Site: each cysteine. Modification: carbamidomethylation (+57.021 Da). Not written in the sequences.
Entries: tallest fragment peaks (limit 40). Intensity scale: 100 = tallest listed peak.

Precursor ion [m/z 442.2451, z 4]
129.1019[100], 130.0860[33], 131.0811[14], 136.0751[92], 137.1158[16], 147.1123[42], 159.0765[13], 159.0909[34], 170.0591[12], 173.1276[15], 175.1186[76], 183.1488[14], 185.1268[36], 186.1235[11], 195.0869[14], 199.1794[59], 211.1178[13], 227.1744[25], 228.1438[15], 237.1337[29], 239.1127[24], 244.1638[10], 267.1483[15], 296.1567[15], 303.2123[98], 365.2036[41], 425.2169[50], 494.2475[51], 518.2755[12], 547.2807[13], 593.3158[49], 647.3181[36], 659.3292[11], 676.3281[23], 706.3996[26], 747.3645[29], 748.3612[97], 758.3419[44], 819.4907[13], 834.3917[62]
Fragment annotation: 175.1186: y1, 211.1178: b2-17, 228.1438: b2, 239.1127: b4-17^2, 303.2123: y2, 365.2036: b3, 494.2475: b4, 547.2807: y4, 593.3158: b5, 676.3281: y5, 706.3996: b6, 747.3645: y6, 819.4907: b7, 834.3917: y7
Rank 1: ARHEVLLISAEQ(+0.98)DKR (confidence 99%)
Modifications: deamidation on Q12 | Chemical formula: C75H128N24O25 | Monoisotopic mass: 1764.9482 Da | Intensity explained: 39% | Bonds covered: 12 of 14 | Protein: Vigilin (HDLBP, Q00341) | Position in protein: 208-222 | Taxon: Homo sapiens | Observed mass: 1764.951 Da

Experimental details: The sample originates from Homo sapiens. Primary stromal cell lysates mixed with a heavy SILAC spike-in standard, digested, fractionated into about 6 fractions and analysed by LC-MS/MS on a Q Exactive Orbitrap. Sample details: method: SILAC spike-in standard, Q Exactive LC-MS/MS. Digestion was done with trypsin. MS/MS fragmentation: HCD.